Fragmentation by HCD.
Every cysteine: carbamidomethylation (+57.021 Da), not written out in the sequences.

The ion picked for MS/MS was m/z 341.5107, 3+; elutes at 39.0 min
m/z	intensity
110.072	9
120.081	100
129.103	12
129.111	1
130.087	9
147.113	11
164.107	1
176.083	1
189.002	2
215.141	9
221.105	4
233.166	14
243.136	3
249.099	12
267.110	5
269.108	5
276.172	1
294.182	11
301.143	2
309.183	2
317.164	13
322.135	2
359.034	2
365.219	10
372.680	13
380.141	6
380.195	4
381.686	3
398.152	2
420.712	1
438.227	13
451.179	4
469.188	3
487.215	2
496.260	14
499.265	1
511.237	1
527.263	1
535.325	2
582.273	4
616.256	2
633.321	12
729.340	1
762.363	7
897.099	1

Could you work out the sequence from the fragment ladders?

The precursor at m/z 341.5107, charge 3+, has a neutral mass of 1021.510 Da.

y ions, from the C-terminus, starting at water plus a proton (19.018):
y1 147.113: +128.095 = K
y2 294.182: +147.069 = F
y3 365.219: +71.037 = A
y4 496.260: +131.041 = M
y5 633.321: +137.061 = H
y6 762.363: +129.042 = E
Last y -> MH+ (whole peptide): 260.15 = a mass that would fit F + L/I

b series read N-terminus first; origin at a proton (1.007):
b 527.263: +526.256 = a gap of unknown composition
b 729.340: +202.077 = a mass that would fit A + M, or D + S, or T + T
MH+ less water exceeds the last b ion by 275.17, corresponding to a mass that would fit F + K

Putting the steps together: [gap 260.15]EHMAFK. This is not a full sequence.

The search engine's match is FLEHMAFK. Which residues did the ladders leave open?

FL weighs 260.152, for the gap of 260.15.
Peptide mass: 1021.506 Da (calculated).

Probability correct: 99%
Explained peaks: 110.072: immonium H | 120.081: immonium F | 129.103: y1-H2O | 130.087: y1-NH3 | 147.113: y1 | 215.141: LE-CO internal | 233.166: a2 | 243.136: LE internal | 249.099: EH-H2O internal | 267.110: EH internal | 269.108: HM internal | 276.172: y2-H2O | 294.182: y2 | 317.164: y5++ | 365.219: y3 | 372.680: y6-H2O++ | 380.141: EHM-H2O internal | 380.195: LEH internal | 381.686: y6++ | 398.152: EHM internal | 438.227: y7++ | 469.188: EHMA internal | 487.215: HMAF internal | 496.260: y4 | 499.265: a4 | 511.237: LEHM internal | 527.263: b4 | 633.321: y5 | 729.340: b6 | 762.363: y6